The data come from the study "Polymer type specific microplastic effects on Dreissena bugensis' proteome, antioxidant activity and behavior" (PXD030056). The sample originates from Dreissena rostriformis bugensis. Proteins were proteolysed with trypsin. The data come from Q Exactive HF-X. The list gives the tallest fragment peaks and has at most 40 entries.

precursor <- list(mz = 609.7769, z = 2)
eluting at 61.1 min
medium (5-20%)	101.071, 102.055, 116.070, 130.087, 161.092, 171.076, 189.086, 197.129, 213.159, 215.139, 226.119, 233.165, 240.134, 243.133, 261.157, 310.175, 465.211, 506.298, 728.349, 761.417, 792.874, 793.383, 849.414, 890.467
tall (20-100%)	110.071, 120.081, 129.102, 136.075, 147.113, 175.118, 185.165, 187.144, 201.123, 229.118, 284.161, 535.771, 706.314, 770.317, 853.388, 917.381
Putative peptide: STLFSM[Oxidation]AC[Carbamidomethyl]SAK
ID confidence: 99%
PTMs: oxidation on M6 and carbamidomethylation on C8; Calculated mass: 1217.5420 Da; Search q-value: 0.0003; Protein: Long-chain-fatty-acid--CoA ligase (DPMN_032530, A0A9D4M575); Residues: 379-389; Observed mass: 1217.539 Da; Residues the ladder does not order: S1-T2, S5-A7, C8-A10
Annotated peaks: 120.08 -> imm F, 129.10 -> y1-H2O, 130.09 -> y1-NH3, 147.11 -> y1, 161.09 -> a2, 171.08 -> b2-H2O, 189.09 -> b2, 201.12 -> y2-NH3, 284.16 -> b3-H2O, 465.21 -> y4, 706.31 -> y7-CH4SO, 770.32 -> y7, 853.39 -> y8-CH4SO, 917.38 -> y8